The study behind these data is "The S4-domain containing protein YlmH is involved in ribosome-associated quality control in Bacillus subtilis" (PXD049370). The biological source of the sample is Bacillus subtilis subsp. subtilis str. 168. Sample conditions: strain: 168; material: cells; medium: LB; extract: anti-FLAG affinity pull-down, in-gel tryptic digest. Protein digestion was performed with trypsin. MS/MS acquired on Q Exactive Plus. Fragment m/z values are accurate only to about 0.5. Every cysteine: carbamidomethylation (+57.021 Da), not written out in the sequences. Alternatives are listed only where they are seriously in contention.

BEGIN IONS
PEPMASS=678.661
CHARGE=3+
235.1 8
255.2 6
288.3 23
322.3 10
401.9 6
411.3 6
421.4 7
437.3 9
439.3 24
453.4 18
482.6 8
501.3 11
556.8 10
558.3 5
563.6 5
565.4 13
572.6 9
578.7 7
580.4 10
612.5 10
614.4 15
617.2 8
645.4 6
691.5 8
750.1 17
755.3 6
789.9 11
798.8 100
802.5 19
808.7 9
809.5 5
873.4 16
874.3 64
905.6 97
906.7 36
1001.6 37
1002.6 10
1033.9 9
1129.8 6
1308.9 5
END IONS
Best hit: [+27.9949]-GSEHPHEAQKPEVYELR (confidence 0.85)
Intensity explained: 84% | Bond coverage: 10 of 16 | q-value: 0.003 | From protein: Large ribosomal subunit protein uL13 (rplM, P70974) | Taxon: Bacillus subtilis | Precursor neutral mass: 2032.961 Da | Residues the ladder does not order: G1-E3, H6-E7, E12-V13, Y14-E15, L16-R17
Assigned peaks: 288.3 y2, 580.4 y4, 808.7 y6, 905.6 y7, 453.4 y7++, 1033.9 y8, 617.2 y10++, 750.1 y12++, 798.8 y13++, 578.7 y14+++, 439.3 b4, 802.5 b7, 401.9 b7++, 873.4 b8, 437.3 b8++, 1001.6 b9, 501.3 b9++, 1129.8 b10, 565.4 b10++, 874.3 b15++, 421.4 b4-H2O, 411.3 a4, 645.4 a6, 572.6 y9-H2O++ or y14-H2O+++, 906.7 y7 isotope, 1002.6 b9 isotope